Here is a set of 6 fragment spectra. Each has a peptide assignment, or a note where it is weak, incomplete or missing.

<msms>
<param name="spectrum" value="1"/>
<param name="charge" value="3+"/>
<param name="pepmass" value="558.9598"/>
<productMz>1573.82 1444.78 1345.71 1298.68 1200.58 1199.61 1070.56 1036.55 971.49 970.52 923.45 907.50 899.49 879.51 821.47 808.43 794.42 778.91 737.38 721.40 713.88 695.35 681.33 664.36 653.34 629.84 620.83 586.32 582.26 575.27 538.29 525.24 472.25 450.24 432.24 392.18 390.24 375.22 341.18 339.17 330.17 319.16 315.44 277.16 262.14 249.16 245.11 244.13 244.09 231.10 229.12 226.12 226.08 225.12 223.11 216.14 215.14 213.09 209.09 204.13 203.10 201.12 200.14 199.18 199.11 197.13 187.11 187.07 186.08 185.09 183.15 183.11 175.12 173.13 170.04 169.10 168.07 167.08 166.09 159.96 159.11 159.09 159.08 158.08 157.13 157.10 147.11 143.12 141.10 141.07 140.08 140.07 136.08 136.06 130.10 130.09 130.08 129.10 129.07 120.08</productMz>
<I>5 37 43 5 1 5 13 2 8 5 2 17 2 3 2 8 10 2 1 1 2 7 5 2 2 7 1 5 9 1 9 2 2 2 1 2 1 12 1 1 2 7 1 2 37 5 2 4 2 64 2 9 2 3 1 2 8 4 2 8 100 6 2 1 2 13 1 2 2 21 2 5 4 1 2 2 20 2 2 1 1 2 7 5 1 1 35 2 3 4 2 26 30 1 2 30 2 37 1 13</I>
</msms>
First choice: TEVSSNH(+57.02)VLIYLDK
How sure: 50%
Annotation:
129.10,y1-H2O+
130.09,y1-NH3+
136.08,Imm-Y
147.11,y1+
159.11,int. VS-CO
169.10,int. VS-H2O
187.11,int. VS
201.12,int. EV-CO
203.10,a2+
213.09,b2-H2O+
229.12,int. EV
231.10,b2+
244.13,y2-H2O+
245.11,y2-NH3+
249.16,int. IY-CO
262.14,y2+
277.16,int. IY
330.17,b3+
375.22,y3+
392.18,int. YLD
538.29,y4+
586.32,y9++
620.83,y10-H2O++
629.84,y10++
664.36,y11-H2O++
713.88,y12-H2O++
1345.71,y11+
1444.78,y12+
1573.82,y13+

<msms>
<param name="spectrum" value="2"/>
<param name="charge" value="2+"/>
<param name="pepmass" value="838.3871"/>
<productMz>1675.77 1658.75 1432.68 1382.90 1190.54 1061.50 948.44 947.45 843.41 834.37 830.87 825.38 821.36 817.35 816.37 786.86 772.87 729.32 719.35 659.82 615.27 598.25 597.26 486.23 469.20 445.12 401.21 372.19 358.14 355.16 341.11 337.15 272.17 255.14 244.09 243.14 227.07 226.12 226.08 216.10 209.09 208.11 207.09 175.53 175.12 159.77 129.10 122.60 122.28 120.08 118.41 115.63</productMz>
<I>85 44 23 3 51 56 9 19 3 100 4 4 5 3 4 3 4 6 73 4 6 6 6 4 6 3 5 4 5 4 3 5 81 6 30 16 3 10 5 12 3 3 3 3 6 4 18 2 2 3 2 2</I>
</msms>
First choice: NENKENIN(+0.98)GNFEPR
How sure: 99%
PTMs: deamidation on N8
Bonds covered: 10 of 13
Annotation:
120.08,Imm-F
175.12,y1+
216.10,a2+
226.08,b2-H2O+
227.07,b2-NH3+
243.14,int. NK
244.09,b2+
255.14,y2-NH3+
272.17,y2+
341.11,b3-NH3+
358.14,b3+
372.19,int. ENK
401.21,y3+
469.20,b4-NH3+
486.23,b4+
597.26,b5-H2O+
598.25,b5-NH3+
615.27,b5+
659.82,y11++
719.35,y6+
729.32,b6+
816.37,y7-H2O+
817.35,y7-NH3+
825.38,b7-NH3+
834.37,y7+
947.45,y8+
1061.50,y9+
1190.54,y10+
1432.68,y12+
1675.77,precursor+

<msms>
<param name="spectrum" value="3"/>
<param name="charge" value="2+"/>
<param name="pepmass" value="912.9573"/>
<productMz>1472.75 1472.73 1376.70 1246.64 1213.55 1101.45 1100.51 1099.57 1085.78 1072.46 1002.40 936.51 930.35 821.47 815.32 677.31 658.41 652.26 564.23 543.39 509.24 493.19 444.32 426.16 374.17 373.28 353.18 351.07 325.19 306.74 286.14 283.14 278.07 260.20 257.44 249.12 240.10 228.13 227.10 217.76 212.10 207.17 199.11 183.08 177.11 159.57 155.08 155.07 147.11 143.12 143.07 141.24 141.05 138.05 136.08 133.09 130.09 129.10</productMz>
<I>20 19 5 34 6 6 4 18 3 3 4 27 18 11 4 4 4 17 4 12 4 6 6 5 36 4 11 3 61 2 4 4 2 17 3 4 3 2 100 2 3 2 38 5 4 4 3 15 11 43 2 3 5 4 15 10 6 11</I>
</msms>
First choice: (-18.01)-EAGIPEFYDYDVALIK
How sure: 70%
Annotation:
129.10,y1-H2O+
130.09,y1-NH3+
136.08,Imm-Y
147.11,y1+
155.08,a2+
183.08,b2+
212.10,a3+
240.10,b3+
260.20,y2+
286.14,int. DVA
325.19,a4+
353.18,b4+
373.28,y3+
374.17,int. PEF
426.16,int. FYD
444.32,y4+
493.19,int. DYDV
543.39,y5+
652.26,int. PEFYD
658.41,y6+
815.32,int. PEFYDY
821.47,y7+
936.51,y8+
1099.57,y9+
1246.64,y10+
1472.73,y12+

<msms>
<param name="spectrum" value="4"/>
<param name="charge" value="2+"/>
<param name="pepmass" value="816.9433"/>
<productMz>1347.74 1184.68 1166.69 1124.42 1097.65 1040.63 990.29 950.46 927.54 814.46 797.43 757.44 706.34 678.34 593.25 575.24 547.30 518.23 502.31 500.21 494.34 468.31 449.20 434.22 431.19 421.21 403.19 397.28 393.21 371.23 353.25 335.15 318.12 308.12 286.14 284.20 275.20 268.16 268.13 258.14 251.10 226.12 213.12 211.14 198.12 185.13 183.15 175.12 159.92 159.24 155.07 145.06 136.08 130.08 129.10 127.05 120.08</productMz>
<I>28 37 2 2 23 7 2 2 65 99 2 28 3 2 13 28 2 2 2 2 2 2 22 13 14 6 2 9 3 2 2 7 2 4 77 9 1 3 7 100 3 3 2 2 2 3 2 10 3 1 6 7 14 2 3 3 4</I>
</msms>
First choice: (+57.02)-DLYSGLIGPLIVC(+57.02)R
How sure: 40%
Alternatives: D(+57.02)LYSGLIGPLIVC(+57.02)R (prob. 30%)
Annotation for the leading candidate:
136.08,Imm-Y
145.06,a1+
175.12,y1+
183.15,int. PL-CO
211.14,int. PL
251.10,int. YS
258.14,a2+
268.13,b2-H2O+
284.20,int. GLI
286.14,b2+
308.12,int. YSG
318.12,y2-NH3+
335.15,y2+
371.23,int. SGLI
421.21,a3+
431.19,b3-H2O+
434.22,y3+
449.20,b3+
518.23,b4-H2O+
547.30,y4+
575.24,b5-H2O+
593.25,b5+
678.34,a6+
706.34,b6+
757.44,y6+
797.43,y7-NH3+
814.46,y7+
927.54,y8+
1040.63,y9+
1097.65,y10+
1184.68,y11+
1347.74,y12+

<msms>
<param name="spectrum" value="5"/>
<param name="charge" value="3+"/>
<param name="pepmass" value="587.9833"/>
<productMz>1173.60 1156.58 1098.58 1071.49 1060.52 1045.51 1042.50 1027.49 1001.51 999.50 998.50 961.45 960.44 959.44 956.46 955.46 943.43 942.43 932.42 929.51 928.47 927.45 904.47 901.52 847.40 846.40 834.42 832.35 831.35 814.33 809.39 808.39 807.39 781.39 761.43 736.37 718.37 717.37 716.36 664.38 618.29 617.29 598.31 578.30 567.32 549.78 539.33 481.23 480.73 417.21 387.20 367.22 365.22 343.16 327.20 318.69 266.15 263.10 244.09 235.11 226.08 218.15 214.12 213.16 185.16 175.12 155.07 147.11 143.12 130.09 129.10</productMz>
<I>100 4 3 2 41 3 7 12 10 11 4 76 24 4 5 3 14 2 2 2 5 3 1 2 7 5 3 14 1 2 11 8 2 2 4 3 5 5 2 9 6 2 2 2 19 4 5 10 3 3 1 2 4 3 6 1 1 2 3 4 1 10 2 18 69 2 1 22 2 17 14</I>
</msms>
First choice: ERAPLPPPAPSQFQAR
How sure: 85%
PTMs: none
Bonds covered: 7 of 15
Annotation:
175.12,y1+
417.21,y7++
539.33,a5+
549.78,y10++
567.32,b5+
598.31,y11++
664.38,b6+
718.37,y6-H2O+
736.37,y6+
761.43,b7+
901.52,a9+
904.47,y8+
929.51,b9+
1001.51,y9+
1098.58,y10+

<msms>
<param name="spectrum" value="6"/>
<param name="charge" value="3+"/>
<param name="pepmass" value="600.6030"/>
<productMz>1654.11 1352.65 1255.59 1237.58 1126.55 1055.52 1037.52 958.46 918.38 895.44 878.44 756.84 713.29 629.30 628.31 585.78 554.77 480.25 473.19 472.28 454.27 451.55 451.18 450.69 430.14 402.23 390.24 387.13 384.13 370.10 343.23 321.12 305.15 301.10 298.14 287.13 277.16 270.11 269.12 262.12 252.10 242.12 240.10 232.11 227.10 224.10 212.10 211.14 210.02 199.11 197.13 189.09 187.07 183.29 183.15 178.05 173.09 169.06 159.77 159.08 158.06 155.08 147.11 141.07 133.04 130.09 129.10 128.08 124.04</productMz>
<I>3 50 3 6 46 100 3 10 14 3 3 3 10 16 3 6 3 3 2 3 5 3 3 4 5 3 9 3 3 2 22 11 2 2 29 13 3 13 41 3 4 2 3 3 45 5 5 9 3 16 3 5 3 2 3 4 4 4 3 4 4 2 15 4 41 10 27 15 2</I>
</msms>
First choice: EGTC(+57.02)PEAPTD(-18.01)EC(+57.02)KPVK
How sure: 55%
Alternatives: EGTC(+57.02)PEAPT(-18.01)DEC(+57.02)KPVK (prob. 25%); EGTC(+57.02)PEAPTDE(-18.01)C(+57.02)KPVK (prob. 10%)
Annotation for the leading candidate:
129.10,y1-H2O+
130.09,y1-NH3+
133.04,Imm-C(cam)
147.11,y1+
159.08,a2+
169.06,b2-H2O+
187.07,b2+
197.13,int. PV
199.11,int. PT
227.10,int. PE
270.11,b3-H2O+
298.14,int. PEA
343.23,y3+
387.13,int. C(+57.02)PE
430.14,b4-H2O+
554.77,y10-H2O++
713.29,int. PTD(-18.01)EC(+57.02)K
756.84,y13++
958.46,y8+
1055.52,y9+
1126.55,y10+
1237.58,y11-H2O+
1255.59,y11+
1352.65,y12+

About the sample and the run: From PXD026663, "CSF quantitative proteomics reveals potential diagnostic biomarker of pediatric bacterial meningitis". In terms of species, the sample is from Homo sapiens. Peptides were produced with trypsin as the protease. Mass spectrometer: Q Exactive. Fragments with a clear isotope pattern were recalculated as singly charged ions.